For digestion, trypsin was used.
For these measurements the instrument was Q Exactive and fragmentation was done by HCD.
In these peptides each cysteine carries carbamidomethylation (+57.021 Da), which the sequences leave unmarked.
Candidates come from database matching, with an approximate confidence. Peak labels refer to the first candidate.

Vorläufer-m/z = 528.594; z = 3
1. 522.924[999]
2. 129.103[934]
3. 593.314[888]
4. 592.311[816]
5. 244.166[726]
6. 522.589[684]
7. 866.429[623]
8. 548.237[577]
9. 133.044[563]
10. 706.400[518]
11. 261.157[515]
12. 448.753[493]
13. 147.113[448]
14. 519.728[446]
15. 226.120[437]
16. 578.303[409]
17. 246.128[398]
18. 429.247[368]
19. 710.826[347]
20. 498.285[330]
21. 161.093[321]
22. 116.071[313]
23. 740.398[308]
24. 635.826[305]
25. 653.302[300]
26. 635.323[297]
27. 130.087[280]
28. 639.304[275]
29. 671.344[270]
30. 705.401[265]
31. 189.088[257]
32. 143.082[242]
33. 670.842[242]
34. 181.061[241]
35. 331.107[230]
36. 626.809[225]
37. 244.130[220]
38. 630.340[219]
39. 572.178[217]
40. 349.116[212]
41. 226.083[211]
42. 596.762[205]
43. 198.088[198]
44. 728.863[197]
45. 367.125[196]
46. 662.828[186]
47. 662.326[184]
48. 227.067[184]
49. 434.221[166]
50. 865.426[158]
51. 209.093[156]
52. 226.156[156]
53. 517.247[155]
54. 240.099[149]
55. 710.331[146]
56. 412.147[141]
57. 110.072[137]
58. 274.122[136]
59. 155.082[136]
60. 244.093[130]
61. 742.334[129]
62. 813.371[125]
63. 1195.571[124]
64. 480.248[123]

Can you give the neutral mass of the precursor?
Multiplying (m/z − 1.00728) by 3 gives a neutral mass of 1582.760 Da.

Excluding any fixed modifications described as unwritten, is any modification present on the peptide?
No reportable modification.

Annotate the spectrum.
129.103 y1-H2O | 130.087 y1-NH3 | 133.044 immonium C(cam) | 147.113 y1 | 155.082 internal-GP | 226.083 b2-H2O | 227.067 b2-NH3 | 244.093 b2 | 244.130 y2-NH3 | 261.157 y2 | 412.147 b4-NH3 | 448.753 y8++ | 480.248 internal-PDGPL | 498.285 y9++ | 519.728 b9-H2O++ | 522.589 parent-H2O+++ | 522.924 parent-H2O+++ iso1 | 548.237 b10-H2O++ | 572.178 b5-NH3 | 578.303 y10++ | 596.762 b11-H2O++ | 626.809 y11-NH3++ | 635.323 y11++ | 635.826 y11++ iso1 | 653.302 b12-H2O++ | 662.326 y12-NH3++ | 662.828 y12-NH3++ iso1 | 670.842 y12++ | 671.344 y12++ iso1 | 710.331 b13-H2O++ | 710.826 b13-NH3++ | 740.398 y7

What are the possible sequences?
QDANCVRPDGPLNK
Estimated confidence: very high
Another precursor seems to contribute: STCIYGGAPK/2 at m/z 527.26, with 189.088 b2 | 244.166 y2 | 349.116 b3 | 429.247 y5 | 592.311 y6 | 865.426 y8